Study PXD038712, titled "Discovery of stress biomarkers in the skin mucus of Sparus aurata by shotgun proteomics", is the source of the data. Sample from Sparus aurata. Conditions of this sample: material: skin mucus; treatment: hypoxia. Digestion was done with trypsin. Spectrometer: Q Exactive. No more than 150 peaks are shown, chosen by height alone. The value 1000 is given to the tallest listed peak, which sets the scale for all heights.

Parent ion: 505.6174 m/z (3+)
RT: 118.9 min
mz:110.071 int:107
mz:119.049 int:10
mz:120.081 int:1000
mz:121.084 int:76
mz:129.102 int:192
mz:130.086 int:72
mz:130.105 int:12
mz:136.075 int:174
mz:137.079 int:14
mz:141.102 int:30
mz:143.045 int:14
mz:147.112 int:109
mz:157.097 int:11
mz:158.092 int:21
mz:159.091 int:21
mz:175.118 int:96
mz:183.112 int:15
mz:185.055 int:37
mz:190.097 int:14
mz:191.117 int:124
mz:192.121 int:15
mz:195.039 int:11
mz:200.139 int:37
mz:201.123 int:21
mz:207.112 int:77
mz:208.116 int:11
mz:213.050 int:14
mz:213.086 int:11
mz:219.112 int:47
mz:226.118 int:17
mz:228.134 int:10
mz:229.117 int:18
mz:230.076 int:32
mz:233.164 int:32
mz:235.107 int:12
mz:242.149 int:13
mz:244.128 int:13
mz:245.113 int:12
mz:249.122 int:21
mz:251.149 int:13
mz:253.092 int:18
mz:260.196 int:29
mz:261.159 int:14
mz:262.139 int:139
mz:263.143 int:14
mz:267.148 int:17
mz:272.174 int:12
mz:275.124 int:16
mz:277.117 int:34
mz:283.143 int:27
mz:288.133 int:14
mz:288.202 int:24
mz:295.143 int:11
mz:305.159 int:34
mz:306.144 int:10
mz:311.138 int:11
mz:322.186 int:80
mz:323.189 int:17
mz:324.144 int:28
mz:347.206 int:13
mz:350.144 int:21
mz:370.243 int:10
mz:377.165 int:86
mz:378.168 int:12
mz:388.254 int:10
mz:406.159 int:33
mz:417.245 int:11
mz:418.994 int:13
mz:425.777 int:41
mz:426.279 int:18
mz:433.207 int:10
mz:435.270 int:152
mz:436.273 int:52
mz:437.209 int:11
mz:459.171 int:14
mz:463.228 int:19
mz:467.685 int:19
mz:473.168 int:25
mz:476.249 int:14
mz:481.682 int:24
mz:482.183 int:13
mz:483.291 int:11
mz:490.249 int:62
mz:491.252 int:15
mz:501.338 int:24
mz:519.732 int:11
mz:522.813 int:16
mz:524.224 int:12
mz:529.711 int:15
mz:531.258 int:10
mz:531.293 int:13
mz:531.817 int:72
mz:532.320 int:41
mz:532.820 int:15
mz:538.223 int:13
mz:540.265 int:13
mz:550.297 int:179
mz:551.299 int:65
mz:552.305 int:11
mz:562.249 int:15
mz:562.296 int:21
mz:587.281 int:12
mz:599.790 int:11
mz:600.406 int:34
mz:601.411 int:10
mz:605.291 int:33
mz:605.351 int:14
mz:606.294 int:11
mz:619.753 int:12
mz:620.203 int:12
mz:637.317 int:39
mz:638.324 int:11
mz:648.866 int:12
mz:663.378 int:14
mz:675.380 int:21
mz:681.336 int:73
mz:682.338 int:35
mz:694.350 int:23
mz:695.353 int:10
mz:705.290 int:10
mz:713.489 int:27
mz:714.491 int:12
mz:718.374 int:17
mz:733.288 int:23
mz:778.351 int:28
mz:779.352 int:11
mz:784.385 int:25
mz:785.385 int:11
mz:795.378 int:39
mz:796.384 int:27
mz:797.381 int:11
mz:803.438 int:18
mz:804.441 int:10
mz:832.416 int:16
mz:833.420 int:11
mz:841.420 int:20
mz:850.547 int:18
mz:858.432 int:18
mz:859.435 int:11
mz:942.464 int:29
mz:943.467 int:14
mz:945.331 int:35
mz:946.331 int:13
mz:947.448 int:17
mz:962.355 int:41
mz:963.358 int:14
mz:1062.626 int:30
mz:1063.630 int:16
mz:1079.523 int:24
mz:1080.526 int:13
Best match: FASFPDHLVIQIK
Assignment confidence: high, 99%
Alternative assignments: none
Modified residues: none
Molecular formula: C73H111N17O18
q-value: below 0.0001
Protein: Ubiquitin carboxyl-terminal hydrolase (USP5, A0A671YHY2)
Species: Sparus aurata
Measured neutral mass: 1513.830 Da
Order not fixed by the main ion series: F1-A2
Assigned peaks: imm H at 110.071; imm F at 120.081; imm F 13C at 121.084; y1-H2O at 129.102; y1-NH3 at 130.086; y1-H2O 13C at 130.105; y1 at 147.112; a2 at 191.117; a2 13C at 192.121; b2 at 219.112; y2 at 260.196; b3-H2O at 288.133; b3 at 306.144; internal PDH at 350.144; y3-H2O at 370.243; y3 at 388.254; y7(2+) at 425.777; y7(2+) 13C at 426.279; internal PDHL at 463.228; y8(2+) at 483.291; y4 at 501.338; y9-H2O(2+) at 522.813; y9(2+) at 531.817; y9(2+) 13C at 532.320; y9(2+) 13C2 at 532.820; internal PDHLV at 562.296; y5 at 600.406; y5 13C at 601.411; y10(2+) at 605.351; y11(2+) at 648.866; y12-H2O(2+) at 675.380; y6 at 713.489; y6 13C at 714.491; y7 at 850.547; y9 at 1062.626; y9 13C at 1063.630
Apparently also in the isolation window: DNLDDHDHIYFFLDDK (4+), giving b2 at 230.076; y2 at 262.139; y3 at 377.165; y4 at 490.249; y5 at 637.317; y6 at 784.385; y7 at 947.448; b8 at 962.355